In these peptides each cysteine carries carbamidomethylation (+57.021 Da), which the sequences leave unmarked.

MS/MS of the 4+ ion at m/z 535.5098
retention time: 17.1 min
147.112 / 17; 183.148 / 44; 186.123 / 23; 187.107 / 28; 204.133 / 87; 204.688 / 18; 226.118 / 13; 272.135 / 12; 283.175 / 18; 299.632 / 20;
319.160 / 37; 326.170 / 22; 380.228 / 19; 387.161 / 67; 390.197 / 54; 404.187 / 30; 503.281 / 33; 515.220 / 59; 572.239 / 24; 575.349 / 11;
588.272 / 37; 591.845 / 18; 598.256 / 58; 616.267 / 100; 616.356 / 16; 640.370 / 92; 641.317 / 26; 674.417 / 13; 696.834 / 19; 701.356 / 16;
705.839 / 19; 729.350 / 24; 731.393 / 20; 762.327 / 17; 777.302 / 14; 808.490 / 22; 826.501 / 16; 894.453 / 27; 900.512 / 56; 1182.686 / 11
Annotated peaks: 147.112 = y1 +K; 204.133 = y2 +G; 319.160 = y3 +D; 390.197 = y4 +A; 503.281 = y5 +I; 731.393 = y7 +DI; 894.453 = y8 +Y; 641.317 = y12(2+); 705.839 = y13(2+) +E; 272.135 = b2 +RD; 387.161 = b3 +D; 515.220 = b4 +Q; 616.267 = b5 +T; 729.350 = b6 +L; 762.327 = b13(2+); 186.123 = y2-18; 187.107 = y2-17; 696.834 = y13-18(2+); 598.256 = b5-18; 299.632 = b5-18(2+); 588.272 = a5; 701.356 = a6
Peptide candidates:
1. RDDQTLESGDKYDIIADGK | near certain
PTMs: none; Molecular formula: C89H143N25O36; Calculated monoisotopic mass: 2138.0128 Da; Error: -1.2 ppm; From protein: Titin (Ttn, A2ASS6); Residues the ladder does not order: R1-D2, S8-K11

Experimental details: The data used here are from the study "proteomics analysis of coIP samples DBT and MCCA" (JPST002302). Organism: Mus musculus. Sample details: genotype: wild type; treatment: anti-MCCA antibody pull-down. enzyme=trypsin. Mass spectrometer Q Exactive, fragmentation HCD.